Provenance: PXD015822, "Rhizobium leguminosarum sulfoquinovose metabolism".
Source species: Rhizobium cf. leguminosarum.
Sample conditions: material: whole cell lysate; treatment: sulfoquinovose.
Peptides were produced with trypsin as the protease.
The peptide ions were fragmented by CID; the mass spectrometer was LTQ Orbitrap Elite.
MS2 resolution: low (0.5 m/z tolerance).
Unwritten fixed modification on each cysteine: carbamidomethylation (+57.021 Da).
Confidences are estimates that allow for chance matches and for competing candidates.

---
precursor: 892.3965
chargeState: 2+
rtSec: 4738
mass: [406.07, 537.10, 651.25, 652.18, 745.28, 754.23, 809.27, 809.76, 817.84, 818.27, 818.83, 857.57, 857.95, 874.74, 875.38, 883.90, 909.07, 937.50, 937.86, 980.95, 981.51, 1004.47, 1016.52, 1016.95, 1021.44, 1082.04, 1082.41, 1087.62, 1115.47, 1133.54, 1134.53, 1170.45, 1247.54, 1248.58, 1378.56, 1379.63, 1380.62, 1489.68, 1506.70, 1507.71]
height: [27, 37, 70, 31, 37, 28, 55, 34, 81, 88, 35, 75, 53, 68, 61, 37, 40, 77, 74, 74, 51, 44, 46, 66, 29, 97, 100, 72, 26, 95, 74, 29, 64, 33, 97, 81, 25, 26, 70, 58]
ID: EIELEDKFENMGAQM (confidence 0.99)
PTMs: none; Monoisotopic mass: 1782.7804 Da; Precursor error: -1.1 ppm; Matched intensity: 46%; Bond coverage: 8 of 14; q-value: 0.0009; Measured neutral mass: 1782.778 Da; Termini: one end was not made by the enzyme
What each peak is: y4+ at 406.07 | y5+ at 537.10 | y6+ at 651.25 | y10+ at 1170.45 | b7+ at 857.57 | b8+ at 1004.47 | b9+ at 1133.54 | b10+ at 1247.54 | b11+ at 1378.56 | b13+ at 1506.70 | b13++ at 754.23 | b14++ at 817.84 | b9-H2O+ at 1115.47 | b13-NH3+ at 1489.68 | y6+ iso1 at 652.18 | b9+ iso1 at 1134.53 | b10+ iso1 at 1248.58 | b11+ iso1 at 1379.63 | b13+ iso1 at 1507.71